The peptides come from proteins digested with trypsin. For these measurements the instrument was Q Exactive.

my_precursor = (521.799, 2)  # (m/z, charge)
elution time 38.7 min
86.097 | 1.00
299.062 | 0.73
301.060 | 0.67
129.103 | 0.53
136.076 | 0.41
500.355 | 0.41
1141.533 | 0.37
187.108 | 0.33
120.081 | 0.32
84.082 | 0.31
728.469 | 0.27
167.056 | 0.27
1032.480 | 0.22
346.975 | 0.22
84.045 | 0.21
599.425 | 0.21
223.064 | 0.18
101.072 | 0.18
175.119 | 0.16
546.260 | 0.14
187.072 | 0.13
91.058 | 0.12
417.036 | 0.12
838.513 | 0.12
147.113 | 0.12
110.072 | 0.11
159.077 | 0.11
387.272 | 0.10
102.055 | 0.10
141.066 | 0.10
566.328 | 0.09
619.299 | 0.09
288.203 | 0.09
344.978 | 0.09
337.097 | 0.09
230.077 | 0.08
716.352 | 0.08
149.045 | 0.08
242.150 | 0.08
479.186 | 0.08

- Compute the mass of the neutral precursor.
  1041.583 Da. Working: subtract the proton mass 1.00728 from the m/z, then multiply by 2.

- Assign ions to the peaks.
  imm(E-H2O) at 84.045; imm(L/I) at 86.097; imm(Q) at 101.072; imm(E) at 102.055; a2 at 159.077; y1 at 175.119; b2 at 187.072; y2 at 288.203; y3 at 387.272; y4 at 500.355; y5 at 599.425; y6 at 728.469; y7-H2O at 838.513

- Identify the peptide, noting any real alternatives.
  ADQEVLVLR, 99%

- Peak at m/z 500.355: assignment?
  You are looking at y4 at m/z 500.355, which corresponds to the last 4 residues (LVLR), charge 1+.

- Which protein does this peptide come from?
  Small ribosomal subunit protein RACK1 (ASC1, P83774), residues 2 to 10.

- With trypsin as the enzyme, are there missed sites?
  It has none.

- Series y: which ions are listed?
  y1, y2, y3, y4, y5 and y6.